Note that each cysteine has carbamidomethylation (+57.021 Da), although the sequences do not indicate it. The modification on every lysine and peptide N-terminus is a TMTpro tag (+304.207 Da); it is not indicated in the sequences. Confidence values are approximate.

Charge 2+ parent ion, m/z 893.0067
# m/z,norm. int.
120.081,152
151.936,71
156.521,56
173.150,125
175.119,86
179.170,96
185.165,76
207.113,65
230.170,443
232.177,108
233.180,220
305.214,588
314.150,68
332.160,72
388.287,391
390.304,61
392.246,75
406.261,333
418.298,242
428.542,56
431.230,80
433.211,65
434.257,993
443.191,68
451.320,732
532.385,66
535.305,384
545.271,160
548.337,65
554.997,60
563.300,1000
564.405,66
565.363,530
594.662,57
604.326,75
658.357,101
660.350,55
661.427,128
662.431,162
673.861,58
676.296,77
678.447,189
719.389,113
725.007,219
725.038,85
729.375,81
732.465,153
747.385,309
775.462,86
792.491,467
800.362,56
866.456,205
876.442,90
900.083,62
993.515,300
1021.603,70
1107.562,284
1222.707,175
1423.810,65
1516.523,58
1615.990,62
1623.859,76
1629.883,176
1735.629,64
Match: EEPSFVNINK
Estimated confidence: 99%
PTMs: only the fixed ones
Monoisotopic mass: 1783.9965 Da
Cleavages seen: 8 of 9
Neutral mass: 1783.999 Da
Ions assigned:
  120.081 imm F
  305.214 tag ion
  314.150 int. PSF-H2O
  332.160 int. PSF
  406.261 a(1)
  431.230 int. PSFV
  434.257 b(1)
  451.320 y(1)
  535.305 a(2)
  545.271 int. PSFVN
  548.337 y(2)-NH3
  563.300 b(2)
  565.363 y(2)
  658.357 int. PSFVNI
  660.350 b(3)
  661.427 y(3)-NH3
  678.447 y(3)
  719.389 a(4)
  729.375 b(4)-H2O
  747.385 b(4)
  775.462 y(4)-NH3
  792.491 y(4)
  876.442 b(5)-H2O
  993.515 b(6)
  1021.603 y(6)-NH3
  1107.562 b(7)
  1222.707 y(8)

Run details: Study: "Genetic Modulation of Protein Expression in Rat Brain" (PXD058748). Derived from Rattus norvegicus. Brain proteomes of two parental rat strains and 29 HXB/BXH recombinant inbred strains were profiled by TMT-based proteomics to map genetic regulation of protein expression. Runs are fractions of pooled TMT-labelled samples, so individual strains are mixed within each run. Sample details: material: whole brain. enzyme=trypsin. These are HCD spectra acquired on Orbitrap Fusion.